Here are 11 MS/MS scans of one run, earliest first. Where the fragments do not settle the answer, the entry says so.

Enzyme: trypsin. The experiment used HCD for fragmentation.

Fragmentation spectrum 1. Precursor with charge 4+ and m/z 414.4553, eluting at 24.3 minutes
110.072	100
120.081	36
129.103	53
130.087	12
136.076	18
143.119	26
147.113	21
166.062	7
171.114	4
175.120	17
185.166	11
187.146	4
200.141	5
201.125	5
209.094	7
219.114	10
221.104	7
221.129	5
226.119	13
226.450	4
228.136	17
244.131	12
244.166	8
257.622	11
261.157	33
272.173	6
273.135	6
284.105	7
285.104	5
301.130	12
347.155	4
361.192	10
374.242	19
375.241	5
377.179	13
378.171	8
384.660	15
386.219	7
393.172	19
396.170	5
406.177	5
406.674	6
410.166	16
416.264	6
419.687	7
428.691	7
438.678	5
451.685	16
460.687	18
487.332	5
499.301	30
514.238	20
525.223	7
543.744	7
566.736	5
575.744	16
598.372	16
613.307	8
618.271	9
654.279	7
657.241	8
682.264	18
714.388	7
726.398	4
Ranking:
#1 HM(+15.99)D(-18.01)GSGVHTFTLINK - 0.40
#2 HM(+15.99)DGS(-18.01)GVHTFTLINK - 0.35
#3 HM(+15.99)DGSGVHT(-18.01)FTLINK - 0.05
#4 other - 0.20
The site of the modification is ambiguous.
Fragment matches for the leading candidate: 147.113: y1; 261.157: y2; 374.242: y3; 487.332: y4; 244.166: y4 2+; 285.104: b2; 682.264: b7; 410.166: b8 2+; 460.687: b9 2+; 129.103: y1-H2O; 130.087: y1-NH3; 244.131: y2-NH3; 221.104: b2-CH4SO; 451.685: b9-H2O 2+; 525.223: b10-H2O 2+; 575.744: b11-H2O 2+; 200.141: internal IN-CO; 228.136: internal IN; 110.072: imm. H; 120.081: imm. F

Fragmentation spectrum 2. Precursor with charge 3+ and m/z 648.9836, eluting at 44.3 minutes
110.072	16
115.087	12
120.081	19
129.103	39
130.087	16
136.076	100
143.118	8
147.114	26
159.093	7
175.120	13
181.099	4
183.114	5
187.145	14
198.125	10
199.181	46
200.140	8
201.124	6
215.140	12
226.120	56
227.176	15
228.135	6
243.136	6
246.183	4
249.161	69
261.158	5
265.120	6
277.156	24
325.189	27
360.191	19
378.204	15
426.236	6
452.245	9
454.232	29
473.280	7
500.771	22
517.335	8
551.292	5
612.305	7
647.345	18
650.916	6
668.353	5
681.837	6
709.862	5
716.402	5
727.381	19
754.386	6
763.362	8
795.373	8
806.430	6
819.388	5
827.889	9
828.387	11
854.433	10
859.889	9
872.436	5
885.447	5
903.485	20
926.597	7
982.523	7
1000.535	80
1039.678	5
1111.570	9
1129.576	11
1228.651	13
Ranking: no reliable match

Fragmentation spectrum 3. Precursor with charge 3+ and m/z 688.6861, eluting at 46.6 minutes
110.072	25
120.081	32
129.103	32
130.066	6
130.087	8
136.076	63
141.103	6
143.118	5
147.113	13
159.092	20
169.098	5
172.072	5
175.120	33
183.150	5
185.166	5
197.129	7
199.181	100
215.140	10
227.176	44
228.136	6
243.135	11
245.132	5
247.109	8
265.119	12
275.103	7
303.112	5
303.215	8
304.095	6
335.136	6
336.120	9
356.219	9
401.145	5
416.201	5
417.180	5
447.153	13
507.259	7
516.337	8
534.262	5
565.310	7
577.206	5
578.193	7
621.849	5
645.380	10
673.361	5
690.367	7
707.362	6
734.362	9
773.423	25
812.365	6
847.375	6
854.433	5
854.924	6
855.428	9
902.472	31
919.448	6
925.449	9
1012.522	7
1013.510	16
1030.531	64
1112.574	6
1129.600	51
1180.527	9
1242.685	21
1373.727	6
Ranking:
#1 LLEYGN(+0.98)MLVQEQENVKR - 0.90
Modified residues: deamidation on N6 | Calculated monoisotopic mass: 2063.0357 Da
Fragment matches: 175.120: y1; 303.215: y2; 773.423: y6; 902.472: y7; 1030.531: y8; 1129.600: y9; 565.310: y9 2+; 1242.685: y10; 621.849: y10 2+; 1373.727: y11; 854.924: y14 2+; 919.448: y15 2+; 227.176: b2; 356.219: b3; 1012.522: y8-H2O; 1013.510: y8-NH3; 507.259: y8-NH3 2+; 1112.574: y9-NH3; 199.181: a2; 215.140: internal LE-CO; 228.136: internal VQ; 243.135: internal LE; 245.132: internal ML; 304.095: internal GN(+0.98)M; 336.120: internal YGN(+0.98); 417.180: internal GN(+0.98)ML; 136.076: imm. Y; 855.428: y14 2+ M+1

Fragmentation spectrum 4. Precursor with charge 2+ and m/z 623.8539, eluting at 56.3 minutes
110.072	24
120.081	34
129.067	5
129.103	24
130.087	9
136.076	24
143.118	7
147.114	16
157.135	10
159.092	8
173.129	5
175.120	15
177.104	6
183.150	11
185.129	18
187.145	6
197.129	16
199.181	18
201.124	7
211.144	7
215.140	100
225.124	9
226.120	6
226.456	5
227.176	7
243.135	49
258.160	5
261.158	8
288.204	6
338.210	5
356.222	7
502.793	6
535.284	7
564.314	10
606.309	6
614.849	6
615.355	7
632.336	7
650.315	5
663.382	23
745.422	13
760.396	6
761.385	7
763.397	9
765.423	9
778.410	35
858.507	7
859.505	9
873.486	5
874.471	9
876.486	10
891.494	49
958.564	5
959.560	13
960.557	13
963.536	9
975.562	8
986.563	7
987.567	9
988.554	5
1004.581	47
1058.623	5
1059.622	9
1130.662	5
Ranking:
#1 EIIIDVPLANK plus a sodium ion in place of a proton (+21.982 Da), site not determined - 0.90
Fragment matches: 147.114: y1; 261.158: y2; 778.410: y7; 891.494: y8; 1004.581: y9; 502.793: y9 2+; 243.135: b2; 356.222: b3; 606.309: b5; 986.563: b9; 129.103: y1-H2O; 130.087: y1-NH3; 760.396: y7-H2O; 761.385: y7-NH3; 873.486: y8-H2O; 874.471: y8-NH3; 225.124: b2-H2O; 338.210: b3-H2O; 215.140: a2; 958.564: a9; 614.849: p-H2O 2+; 157.135: internal LA-CO; 183.150: internal PL-CO; 185.129: internal LA; 197.129: internal VP; 199.181: internal II-CO; 211.144: internal PL; 227.176: internal II; 615.355: p-H2O 2+ M+1

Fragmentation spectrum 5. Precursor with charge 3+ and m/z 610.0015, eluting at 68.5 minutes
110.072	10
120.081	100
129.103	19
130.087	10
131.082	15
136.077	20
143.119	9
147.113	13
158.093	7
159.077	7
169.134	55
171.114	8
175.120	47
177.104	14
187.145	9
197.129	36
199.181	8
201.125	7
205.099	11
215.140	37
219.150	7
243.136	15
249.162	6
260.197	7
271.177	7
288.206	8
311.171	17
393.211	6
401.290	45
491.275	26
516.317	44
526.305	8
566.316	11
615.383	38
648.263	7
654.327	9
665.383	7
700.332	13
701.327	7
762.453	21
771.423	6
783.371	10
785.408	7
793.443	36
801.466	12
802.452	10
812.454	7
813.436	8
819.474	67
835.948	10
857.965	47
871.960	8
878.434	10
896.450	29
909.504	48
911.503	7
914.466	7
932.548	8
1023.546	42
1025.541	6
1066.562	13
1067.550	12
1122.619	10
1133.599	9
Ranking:
#1 LEGERDIT(-18.01)LGFVDLLR - 0.85
#2 other - 0.15
Modified residues: dehydration on T8 | Calculated monoisotopic mass: 1826.9890 Da
Fragment matches: 175.120: y1; 288.206: y2; 401.290: y3; 516.317: y4; 615.383: y5; 762.453: y6; 819.474: y7; 932.548: y8; 793.443: y14 2+; 857.965: y15 2+; 243.136: b2; 700.332: b6; 896.450: b8; 1066.562: b10; 158.093: y1-NH3; 271.177: y2-NH3; 801.466: y7-H2O; 802.452: y7-NH3; 878.434: b8-H2O; 215.140: a2; 143.119: internal LG-CO; 169.134: internal IT(-18.01)-CO; 171.114: internal LG; 177.104: internal GF-CO; 197.129: internal IT(-18.01); 205.099: internal GF; 120.081: imm. F

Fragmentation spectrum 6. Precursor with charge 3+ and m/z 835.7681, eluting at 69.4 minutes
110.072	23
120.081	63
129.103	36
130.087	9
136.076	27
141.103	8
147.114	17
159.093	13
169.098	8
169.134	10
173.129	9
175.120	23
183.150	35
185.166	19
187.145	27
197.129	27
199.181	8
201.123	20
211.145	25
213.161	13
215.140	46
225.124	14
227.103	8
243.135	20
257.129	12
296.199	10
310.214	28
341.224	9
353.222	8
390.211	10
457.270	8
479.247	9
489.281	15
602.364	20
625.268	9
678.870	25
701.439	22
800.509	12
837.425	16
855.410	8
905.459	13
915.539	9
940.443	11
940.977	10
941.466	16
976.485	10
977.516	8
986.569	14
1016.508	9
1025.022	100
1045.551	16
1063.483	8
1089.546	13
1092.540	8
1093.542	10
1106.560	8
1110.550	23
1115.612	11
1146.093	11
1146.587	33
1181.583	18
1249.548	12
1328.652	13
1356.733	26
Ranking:
#1 LTLEPAAGGDQTTLEADVVLVSAGR with a sodium ion in place of a proton (+21.982 Da) (unlocalised) - 0.90
Fragment matches: 175.120: y1; 390.211: y4; 489.281: y5; 602.364: y6; 701.439: y7; 800.509: y8; 915.539: y9; 986.569: y10; 1115.612: y11; 905.459: y18 2+; 940.977: y19 2+; 976.485: y20 2+; 1025.022: y21 2+; 1089.546: y22 2+; 1146.093: y23 2+; 215.140: b2; 457.270: b4; 1016.508: y21-NH3 2+; 197.129: b2-H2O; 310.214: b3-H2O; 187.145: a2

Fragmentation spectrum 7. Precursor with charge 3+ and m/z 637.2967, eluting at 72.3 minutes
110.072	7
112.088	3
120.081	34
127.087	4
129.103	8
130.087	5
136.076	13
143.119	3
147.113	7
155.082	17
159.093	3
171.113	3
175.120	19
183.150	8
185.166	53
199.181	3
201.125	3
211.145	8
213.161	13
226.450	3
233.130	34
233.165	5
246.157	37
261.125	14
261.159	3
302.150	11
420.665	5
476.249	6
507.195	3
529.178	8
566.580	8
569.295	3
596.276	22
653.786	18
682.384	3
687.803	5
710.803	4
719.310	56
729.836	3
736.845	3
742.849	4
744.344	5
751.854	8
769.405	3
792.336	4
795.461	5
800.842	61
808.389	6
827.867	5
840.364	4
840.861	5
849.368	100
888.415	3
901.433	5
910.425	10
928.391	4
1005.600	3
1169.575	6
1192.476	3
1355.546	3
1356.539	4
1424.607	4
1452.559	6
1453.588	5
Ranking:
#1 VLPYMDFVFGNETEAR with a sodium ion in place of a proton (+21.982 Da) (unlocalised) - 0.90
Fragment matches: 175.120: y1; 246.157: y2; 476.249: y4; 1169.575: y10; 653.786: y11 2+; 719.310: y12 2+; 800.842: y13 2+; 849.368: y14 2+; 566.580: y14 3+; 213.161: b2; 710.803: y12-NH3 2+; 792.336: y13-NH3 2+; 840.364: y14-H2O 2+; 840.861: y14-NH3 2+; 185.166: a2; 183.150: internal LP-CO; 211.145: internal LP; 233.130: internal PY-CO; 261.125: internal PY; 529.178: internal PYMD(+21.98); 112.088: imm. R-NH3; 120.081: imm. F; 136.076: imm. Y

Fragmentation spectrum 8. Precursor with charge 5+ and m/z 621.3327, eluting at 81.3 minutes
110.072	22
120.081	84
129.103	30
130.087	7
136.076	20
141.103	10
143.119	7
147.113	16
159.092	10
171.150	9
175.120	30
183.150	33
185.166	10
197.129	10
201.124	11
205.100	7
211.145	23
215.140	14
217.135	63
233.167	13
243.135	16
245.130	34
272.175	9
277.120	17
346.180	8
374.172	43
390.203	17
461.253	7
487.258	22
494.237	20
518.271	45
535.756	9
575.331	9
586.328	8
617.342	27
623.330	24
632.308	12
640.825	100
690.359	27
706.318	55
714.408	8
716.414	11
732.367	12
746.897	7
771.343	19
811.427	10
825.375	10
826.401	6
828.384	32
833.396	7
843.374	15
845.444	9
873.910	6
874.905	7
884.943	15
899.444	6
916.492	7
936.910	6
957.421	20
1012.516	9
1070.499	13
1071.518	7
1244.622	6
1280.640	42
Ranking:
#1 VVM(+15.99)ASDLLALTMLKPPGEFGADIVVGSAQR picked at isotope +1 - 0.90
Modified residues: oxidation on M3 | Calculated monoisotopic mass: 3100.6301 Da
Fragment matches: 175.120: y1; 461.253: y4; 518.271: y5; 617.342: y6; 716.414: y7; 346.180: b3; 732.367: b7; 845.444: b8; 916.492: b9; 171.150: a2; 120.081: imm. F

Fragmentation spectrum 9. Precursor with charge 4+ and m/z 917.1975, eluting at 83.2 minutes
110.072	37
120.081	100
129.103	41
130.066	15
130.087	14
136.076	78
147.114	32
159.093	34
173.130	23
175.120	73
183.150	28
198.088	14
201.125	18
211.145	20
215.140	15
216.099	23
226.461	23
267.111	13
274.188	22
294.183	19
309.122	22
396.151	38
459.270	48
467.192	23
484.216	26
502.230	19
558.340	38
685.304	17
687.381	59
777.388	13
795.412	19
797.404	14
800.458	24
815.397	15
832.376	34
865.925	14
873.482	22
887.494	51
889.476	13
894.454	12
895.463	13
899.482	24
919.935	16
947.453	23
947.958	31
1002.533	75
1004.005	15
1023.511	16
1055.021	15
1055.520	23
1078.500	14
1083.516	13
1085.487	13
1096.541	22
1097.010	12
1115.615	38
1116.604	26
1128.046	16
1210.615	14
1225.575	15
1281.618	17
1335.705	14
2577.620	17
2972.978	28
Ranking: no reliable match

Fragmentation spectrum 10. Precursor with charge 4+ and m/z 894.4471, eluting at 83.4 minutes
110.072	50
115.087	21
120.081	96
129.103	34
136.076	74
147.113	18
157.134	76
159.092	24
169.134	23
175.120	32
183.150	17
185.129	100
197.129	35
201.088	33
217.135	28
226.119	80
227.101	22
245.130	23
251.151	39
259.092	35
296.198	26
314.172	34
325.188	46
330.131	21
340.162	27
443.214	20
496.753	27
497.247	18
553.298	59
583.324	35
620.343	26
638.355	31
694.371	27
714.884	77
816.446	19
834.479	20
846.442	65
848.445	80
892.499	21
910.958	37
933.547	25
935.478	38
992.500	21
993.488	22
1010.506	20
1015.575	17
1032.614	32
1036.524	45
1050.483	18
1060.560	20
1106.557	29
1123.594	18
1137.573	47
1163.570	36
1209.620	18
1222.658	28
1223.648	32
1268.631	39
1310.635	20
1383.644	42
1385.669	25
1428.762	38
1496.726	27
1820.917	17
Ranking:
#1 LAEEFGPEWAMQHIIPQVLDMTTSPHYLYR picked at isotope +2 - 0.90
Modified residues: none | Calculated monoisotopic mass: 3571.7268 Da
Fragment matches: 175.120: y1; 848.445: y6; 935.478: y7; 1036.524: y8; 1137.573: y9; 1383.644: y11; 1496.726: y12; 1820.917: y15; 910.958: y15 2+; 185.129: b2; 314.172: b3; 443.214: b4; 1310.635: b23-H2O 2+; 157.134: a2; 325.188: internal PQV; 330.131: internal AEE; 553.298: internal PQVLD; 110.072: imm. H; 120.081: imm. F; 136.076: imm. Y; 159.092: imm. W

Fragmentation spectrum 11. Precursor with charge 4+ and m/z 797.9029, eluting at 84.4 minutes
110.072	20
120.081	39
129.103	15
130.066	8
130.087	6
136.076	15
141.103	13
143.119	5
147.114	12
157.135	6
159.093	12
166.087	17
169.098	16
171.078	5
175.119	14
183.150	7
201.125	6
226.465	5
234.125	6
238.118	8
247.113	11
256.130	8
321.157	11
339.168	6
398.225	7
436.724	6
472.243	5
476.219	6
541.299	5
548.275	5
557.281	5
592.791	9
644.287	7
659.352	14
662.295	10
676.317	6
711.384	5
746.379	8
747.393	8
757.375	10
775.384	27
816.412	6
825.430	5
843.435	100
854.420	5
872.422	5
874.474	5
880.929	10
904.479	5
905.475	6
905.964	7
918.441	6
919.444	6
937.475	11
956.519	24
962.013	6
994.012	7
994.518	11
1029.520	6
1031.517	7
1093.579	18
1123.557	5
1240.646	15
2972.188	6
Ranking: no reliable match